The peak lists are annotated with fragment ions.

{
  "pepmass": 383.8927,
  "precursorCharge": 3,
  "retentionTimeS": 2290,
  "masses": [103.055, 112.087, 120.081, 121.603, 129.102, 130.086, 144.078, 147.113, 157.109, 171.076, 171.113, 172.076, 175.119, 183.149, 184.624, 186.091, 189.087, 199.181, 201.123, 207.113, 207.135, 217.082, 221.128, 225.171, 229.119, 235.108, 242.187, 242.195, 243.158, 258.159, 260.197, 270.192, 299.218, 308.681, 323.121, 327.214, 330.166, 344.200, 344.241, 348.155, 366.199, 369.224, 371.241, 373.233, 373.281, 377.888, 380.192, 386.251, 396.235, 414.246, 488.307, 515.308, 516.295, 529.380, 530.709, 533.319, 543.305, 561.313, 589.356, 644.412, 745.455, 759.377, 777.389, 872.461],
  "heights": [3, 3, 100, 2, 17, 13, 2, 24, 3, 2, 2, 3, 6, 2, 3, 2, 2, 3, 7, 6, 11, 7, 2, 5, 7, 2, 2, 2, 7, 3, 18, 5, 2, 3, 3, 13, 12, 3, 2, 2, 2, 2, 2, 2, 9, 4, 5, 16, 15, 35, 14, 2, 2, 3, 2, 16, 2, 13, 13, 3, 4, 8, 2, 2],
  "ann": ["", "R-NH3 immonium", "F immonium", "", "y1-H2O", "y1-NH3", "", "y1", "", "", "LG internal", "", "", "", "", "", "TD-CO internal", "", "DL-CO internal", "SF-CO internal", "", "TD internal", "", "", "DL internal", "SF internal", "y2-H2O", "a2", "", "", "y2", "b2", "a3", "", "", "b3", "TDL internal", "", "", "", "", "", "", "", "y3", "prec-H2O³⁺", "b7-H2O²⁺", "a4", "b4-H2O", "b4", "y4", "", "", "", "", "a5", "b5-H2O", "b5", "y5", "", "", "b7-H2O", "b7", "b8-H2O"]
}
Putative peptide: RLGSFTDLLK
Conf.: near certain
Calculated mass: 1148.6554 Da; Bond coverage: 8 of 9; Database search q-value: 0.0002; Order not shown by the fragments: R1-L2

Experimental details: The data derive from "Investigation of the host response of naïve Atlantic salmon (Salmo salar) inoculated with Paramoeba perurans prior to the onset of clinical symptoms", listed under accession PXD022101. The analysed material came from Salmo salar. Sample conditions: material: blood serum. Cleaved with trypsin. Mass spectrometer Q Exactive, fragmentation HCD.